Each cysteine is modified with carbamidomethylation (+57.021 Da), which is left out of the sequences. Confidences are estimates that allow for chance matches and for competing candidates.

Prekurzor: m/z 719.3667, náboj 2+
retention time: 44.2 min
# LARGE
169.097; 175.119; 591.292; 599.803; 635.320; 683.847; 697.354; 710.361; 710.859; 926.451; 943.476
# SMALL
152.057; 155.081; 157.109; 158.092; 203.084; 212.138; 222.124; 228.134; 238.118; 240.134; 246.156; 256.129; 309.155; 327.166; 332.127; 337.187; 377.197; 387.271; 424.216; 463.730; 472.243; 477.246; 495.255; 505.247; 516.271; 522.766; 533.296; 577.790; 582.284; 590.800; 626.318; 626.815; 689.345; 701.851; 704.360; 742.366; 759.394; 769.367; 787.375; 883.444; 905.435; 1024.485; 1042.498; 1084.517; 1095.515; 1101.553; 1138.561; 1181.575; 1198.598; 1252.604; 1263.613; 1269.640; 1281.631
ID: APAPGTPSPEAMRR, probability 0.99
Mass error: -0.4 ppm; Share of listed intensity explained: 82%; Backbone bonds with an ion: 9 of 13; From protein: Cell division protein FtsZ (ftsZ, Q5LU54); Position in protein: 438-451; Organism: Ruegeria pomeroyi; Measured neutral mass: 1436.719 Da; Residues whose order the peaks leave open: P7-S8, P9-E10, A11-R13
Ion assignments: 175.119 -> y1; 533.296 -> y4; 759.394 -> y6; 943.476 -> y8; 472.243 -> y8++; 522.766 -> y9++; 1101.553 -> y10; 1198.598 -> y11; 599.803 -> y11++; 1269.640 -> y12; 635.320 -> y12++; 683.847 -> y13++; 169.097 -> b2; 240.134 -> b3; 337.187 -> b4; 495.255 -> b6; 905.435 -> b10; 1263.613 -> b13; 157.109 -> y1-H2O; 158.092 -> y1-NH3; 516.271 -> y4-NH3; 742.366 -> y6-NH3; 926.451 -> y8-NH3; 463.730 -> y8-NH3++; 1084.517 -> y10-NH3; 1181.575 -> y11-NH3; 590.800 -> y11-H2O++; 591.292 -> y11-NH3++; 1252.604 -> y12-NH3; 626.318 -> y12-H2O++; 222.124 -> b3-H2O; 477.246 -> b6-H2O; 212.138 -> a3; 710.361 -> precursor-H2O++; 710.859 -> precursor-NH3++; 155.081 -> PG internal; 203.084 -> AM internal; 238.118 -> PGT-H2O internal; 256.129 -> PGT internal; 327.166 -> APGT internal; 332.127 -> EAM internal; 424.216 -> PAPGT internal; 626.815 -> y12-H2O++ iso1

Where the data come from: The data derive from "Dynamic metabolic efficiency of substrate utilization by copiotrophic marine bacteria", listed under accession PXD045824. The study covers Alteromonas macleodii and Ruegeria pomeroyi DSS-3. The sample: strain: DSS-3; material: cells; medium: glucose + acetate. Digestion protease: trypsin. Data acquired on Orbitrap Fusion.